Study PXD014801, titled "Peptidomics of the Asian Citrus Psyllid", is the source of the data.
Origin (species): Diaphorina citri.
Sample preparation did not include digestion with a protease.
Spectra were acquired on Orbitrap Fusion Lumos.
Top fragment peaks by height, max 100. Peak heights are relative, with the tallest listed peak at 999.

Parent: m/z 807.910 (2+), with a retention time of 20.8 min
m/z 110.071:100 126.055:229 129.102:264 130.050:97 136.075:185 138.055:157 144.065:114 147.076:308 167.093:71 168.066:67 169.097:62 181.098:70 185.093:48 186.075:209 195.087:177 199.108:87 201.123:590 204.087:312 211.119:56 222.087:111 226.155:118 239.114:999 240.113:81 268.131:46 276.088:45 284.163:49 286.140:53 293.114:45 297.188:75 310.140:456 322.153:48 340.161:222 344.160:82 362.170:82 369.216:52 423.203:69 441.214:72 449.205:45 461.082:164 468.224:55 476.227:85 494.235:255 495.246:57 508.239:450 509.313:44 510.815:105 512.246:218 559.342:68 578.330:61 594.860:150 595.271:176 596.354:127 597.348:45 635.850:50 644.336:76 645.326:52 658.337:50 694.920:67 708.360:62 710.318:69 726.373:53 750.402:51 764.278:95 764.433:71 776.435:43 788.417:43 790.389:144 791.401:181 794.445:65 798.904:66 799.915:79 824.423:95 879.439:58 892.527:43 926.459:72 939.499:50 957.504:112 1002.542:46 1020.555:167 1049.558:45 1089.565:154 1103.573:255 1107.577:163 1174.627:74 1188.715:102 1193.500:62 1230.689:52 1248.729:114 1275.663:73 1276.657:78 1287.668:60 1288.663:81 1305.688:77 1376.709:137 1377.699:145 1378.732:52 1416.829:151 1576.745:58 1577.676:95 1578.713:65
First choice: THTTAPKSPVSPTYQ
Confidence: 99%
Also possible: n/a
Chemical formula: C71H111N19O24; From protein: PDZ and LIM domain protein Zasp-like isoform X1 (LOC103515160, A0A3Q0J5P4); Position in protein: 108-122; Species: Diaphorina citri; Observed mass: 1613.805 Da; Order taken from the database: T1-H2, P6-S8, P9-V10, P12-T13
Fragment assignments: y1 = 147.08, y2 = 310.14, y4 = 508.24, y5 = 595.27, y7 = 791.40, y10 = 1103.57, y12 = 1275.66, y13 = 1376.71, b2 = 239.11, b3 = 340.16, b4 = 441.21, b5 = 512.25, b8 = 824.42, b10 = 1020.56, b11 = 1107.58, b13 = 1305.69, y1-NH3 = 130.05, y2-NH3 = 293.11, y9-NH3^2 = 495.25, b3-H2O = 322.15, b4-H2O = 423.20, b5-H2O = 494.24, b10-H2O = 1002.54, b11-H2O = 1089.57, b13-H2O = 1287.67, b13-NH3 = 1288.66, b13-H2O^2 = 644.34, a2 = 211.12, precursor-H2O^2 = 798.90, int(AP) = 169.10, int(PT-H2O) = 181.10, int(SP) = 185.09, int(PT) = 199.11, int(PK) = 226.16, int(SPT-H2O) = 268.13, int(SPV) = 284.16, int(SPT) = 286.14, int(PTY-H2O) = 344.16, int(PTY) = 362.17, int(SPTY) = 449.21, int(PVSPTY) = 645.33, Imm-H = 110.07, Imm-Y = 136.08, y12 iso1 = 1276.66